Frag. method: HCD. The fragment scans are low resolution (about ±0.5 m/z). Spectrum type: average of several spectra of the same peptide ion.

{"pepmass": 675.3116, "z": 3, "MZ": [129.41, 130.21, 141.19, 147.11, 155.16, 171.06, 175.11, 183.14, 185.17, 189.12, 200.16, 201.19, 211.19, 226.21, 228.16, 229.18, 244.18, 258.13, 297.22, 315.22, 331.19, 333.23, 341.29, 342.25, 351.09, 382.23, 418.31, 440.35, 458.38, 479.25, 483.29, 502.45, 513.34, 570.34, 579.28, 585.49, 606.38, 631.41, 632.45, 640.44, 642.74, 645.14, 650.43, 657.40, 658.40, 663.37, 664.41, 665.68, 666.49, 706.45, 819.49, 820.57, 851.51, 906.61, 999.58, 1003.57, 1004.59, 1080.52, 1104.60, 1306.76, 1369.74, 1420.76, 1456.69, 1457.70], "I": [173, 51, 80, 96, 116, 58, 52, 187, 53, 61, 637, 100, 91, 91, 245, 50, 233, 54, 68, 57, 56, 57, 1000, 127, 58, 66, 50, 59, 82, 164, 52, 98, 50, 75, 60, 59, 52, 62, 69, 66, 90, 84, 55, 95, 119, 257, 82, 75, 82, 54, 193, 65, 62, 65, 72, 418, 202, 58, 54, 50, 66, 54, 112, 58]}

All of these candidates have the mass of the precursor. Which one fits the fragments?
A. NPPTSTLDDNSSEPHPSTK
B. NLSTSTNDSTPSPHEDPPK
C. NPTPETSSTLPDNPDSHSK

Candidate B.

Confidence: secure, 99%
Fragment ions: 341.29 (y3), 200.16 (a2), 1003.57 (y9), 228.16 (b2), 244.18 (y2), 1004.59 (y9 isotope), 819.49 (y7), 502.45 (y9^2+ or b10-18^2+), 147.11 (y1), 226.21 (y2-18), 211.19 (b2-17), 642.74 (b13-18^2+), 297.22 (b3-18), 820.57 (y7 isotope), 906.61 (y8), 171.06 (y3^2+), 315.22 (b3), 1104.60 (y10), 1420.76 (y13), 1306.76 (y12)